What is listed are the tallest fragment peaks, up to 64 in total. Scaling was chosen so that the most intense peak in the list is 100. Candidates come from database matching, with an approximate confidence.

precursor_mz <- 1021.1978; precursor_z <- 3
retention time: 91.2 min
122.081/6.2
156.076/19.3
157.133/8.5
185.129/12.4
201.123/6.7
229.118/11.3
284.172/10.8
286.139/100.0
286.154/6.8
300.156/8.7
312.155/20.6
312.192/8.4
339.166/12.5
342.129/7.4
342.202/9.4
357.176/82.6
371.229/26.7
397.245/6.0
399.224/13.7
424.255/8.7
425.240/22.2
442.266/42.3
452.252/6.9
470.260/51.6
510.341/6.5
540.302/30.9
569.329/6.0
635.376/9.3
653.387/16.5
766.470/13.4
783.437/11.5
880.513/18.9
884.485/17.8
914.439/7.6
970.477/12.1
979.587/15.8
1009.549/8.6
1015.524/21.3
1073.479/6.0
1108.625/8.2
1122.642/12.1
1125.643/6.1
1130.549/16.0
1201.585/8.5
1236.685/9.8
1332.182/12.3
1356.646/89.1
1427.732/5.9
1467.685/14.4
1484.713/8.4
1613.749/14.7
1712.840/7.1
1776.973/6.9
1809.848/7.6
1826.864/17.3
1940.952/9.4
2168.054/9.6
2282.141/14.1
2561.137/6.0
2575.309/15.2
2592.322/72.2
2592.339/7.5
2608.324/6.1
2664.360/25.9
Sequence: LGDLAPTLLDLLNVEQPEDMTGESLIKH - 99%
Mods: none
Intensity explained: 76%
Backbone bonds with an ion: 17 of 27
Protein: 2,3-bisphosphoglycerate-independent phosphoglycerate mutase (gpmI, P64269)
Protein positions: 478-505
Measured neutral mass: 3060.572 Da
Ion assignments: 286.139: b3, 1356.646: y12, 357.176: internal VEQ, 2592.322: y23, 470.260: b5, 442.266: a5, 540.302: internal PTLLD, 371.229: a4, 1015.524: y9, 156.076: y1, 884.485: y8, 1826.864: y16, 653.387: internal PTLLDL, 1130.549: y10, 2575.309: y23-NH3, 1613.749: y14, 1467.685: y13-NH3, 399.224: b4, 339.166: internal VEQ-H2O, 185.129: internal LA, 1332.182: y24^2, 970.477: y17^2, 1122.642: b11, 783.437: y7, 229.118: internal DL, 284.172: y2, 2168.054: y19, 342.202: internal LLD, 300.156: internal DLA, 1009.549: b10, 157.133: internal LA-CO, 1484.713: y13, 312.192: internal PTL, 1809.848: y16-NH3, 342.129: internal PED, 452.252: b5-H2O, 201.123: internal SL, 510.341: y4

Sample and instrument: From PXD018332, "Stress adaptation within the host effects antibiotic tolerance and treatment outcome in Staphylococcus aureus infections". Sample from Staphylococcus aureus. The protease used was trypsin. Analysis was carried out on Q Exactive.